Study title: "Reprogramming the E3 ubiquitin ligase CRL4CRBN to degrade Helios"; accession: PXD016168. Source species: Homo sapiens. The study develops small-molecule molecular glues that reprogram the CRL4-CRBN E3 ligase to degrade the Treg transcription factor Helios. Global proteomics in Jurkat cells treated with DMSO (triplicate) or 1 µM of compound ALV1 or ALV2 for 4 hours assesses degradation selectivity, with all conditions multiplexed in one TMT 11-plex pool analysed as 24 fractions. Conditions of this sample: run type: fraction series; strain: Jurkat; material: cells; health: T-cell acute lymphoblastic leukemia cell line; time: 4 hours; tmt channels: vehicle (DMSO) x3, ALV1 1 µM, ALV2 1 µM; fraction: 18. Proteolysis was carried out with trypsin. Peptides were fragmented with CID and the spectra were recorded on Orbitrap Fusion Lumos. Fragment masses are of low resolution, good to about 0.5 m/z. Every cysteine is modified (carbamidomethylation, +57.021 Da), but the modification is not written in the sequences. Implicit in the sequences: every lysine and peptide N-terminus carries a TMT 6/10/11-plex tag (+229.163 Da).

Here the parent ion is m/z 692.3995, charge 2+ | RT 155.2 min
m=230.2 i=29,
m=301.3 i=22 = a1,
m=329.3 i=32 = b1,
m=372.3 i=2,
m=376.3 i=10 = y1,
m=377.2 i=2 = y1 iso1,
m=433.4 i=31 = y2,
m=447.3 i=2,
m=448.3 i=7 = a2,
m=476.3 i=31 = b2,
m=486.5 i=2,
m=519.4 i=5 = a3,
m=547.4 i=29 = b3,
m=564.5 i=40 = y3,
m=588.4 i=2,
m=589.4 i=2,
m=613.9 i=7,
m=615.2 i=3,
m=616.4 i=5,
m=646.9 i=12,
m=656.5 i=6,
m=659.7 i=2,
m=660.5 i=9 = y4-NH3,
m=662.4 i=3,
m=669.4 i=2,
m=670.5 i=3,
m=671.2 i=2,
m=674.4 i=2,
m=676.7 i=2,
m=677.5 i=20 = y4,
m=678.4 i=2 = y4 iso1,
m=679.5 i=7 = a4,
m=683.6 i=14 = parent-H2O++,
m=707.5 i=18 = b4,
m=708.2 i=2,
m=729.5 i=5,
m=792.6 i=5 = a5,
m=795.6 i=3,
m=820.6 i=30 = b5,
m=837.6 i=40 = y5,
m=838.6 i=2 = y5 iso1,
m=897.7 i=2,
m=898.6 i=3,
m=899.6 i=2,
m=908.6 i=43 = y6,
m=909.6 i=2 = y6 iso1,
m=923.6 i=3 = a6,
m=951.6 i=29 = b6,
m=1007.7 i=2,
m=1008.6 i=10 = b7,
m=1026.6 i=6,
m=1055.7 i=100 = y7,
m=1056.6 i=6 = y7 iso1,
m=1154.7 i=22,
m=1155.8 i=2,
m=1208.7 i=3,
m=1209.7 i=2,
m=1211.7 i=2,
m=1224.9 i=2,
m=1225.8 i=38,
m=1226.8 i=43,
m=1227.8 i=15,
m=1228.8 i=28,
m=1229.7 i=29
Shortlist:
1) VFACLMGK (secure)
PTMs: only the fixed ones
Molecular formula: C57[13C]8H108N12[15N]2O14S2
Theoretical neutral mass: 1382.7820 Da
Error: +1.8 ppm
Explained intensity: 65%
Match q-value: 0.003
Observed mass: 1382.784 Da
Peptide ends: one end was not made by the enzyme
Residues the ladder does not order: none